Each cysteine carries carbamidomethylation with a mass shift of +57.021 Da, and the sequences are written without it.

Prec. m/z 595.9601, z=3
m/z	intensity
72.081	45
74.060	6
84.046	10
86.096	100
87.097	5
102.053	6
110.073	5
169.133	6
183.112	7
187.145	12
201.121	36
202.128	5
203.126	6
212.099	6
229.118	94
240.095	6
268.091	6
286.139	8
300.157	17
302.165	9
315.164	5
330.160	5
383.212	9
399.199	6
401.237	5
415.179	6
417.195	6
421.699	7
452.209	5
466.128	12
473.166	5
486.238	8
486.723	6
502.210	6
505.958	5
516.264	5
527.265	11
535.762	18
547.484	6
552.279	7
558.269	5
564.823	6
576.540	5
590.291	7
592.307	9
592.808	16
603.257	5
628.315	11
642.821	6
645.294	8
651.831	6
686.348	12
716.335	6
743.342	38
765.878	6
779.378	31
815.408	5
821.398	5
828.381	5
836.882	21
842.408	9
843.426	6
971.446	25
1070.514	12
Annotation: Imm-L/I (86.096); b2 (229.118); Imm-V (72.081); y7 (743.342); a2 (201.121); y15²⁺ (779.378); y9 (971.446); y16²⁺ (836.882); y10²⁺ (535.762); b3 (300.157); y10 (1070.514); y13²⁺ (686.348); y6 (628.315); y5 (527.265); y8 (842.408); y11²⁺ (592.307); y3 (383.212); y9²⁺ (486.238); precursor-NH3³⁺ (590.291); y8²⁺ (421.699); y12²⁺ (642.821); Imm-T (74.060); internal-DSTL (417.195); b7 (716.335); b5 (502.210); b4 (415.179); b6 (603.257); Imm-H (110.073); b8 (815.408); internal-STLV (401.237); y16-NH3²⁺ (828.381)
Putative IDs:
1. LDADSTLVEVDTSGHAR (0.99)
Modified residues: none
Molecular formula: C73H120N22O30
Precursor mass error: +2.5 ppm
Cleavages seen: 13 of 16
Protein: Nucleotide pyrophosphatase (HFX_1590, I3R4Y6)
Protein positions: 403-419
Taxon: Haloferax mediterranei
Observed mass: 1784.858 Da
Stretches of unproven order: S13-G14, H15-R17

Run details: The sample originates from Haloferax mediterranei ATCC 33500. Conditions of this sample: strain: R-4 (ATCC 33500); material: membrane fraction (detergent micelles); genotype: wild type; treatment: anaerobic with 50 mM nitrate (denitrifying); time: 6 days anaerobic incubation; medium: 20% salt water with 0.5% yeast extract; extract: Triton X-100 solubilised membrane proteins; method: reversed-phase peptide LC, positive ESI QTOF, Auto MS/MS. Digestion: trypsin. Fragmentation = CID.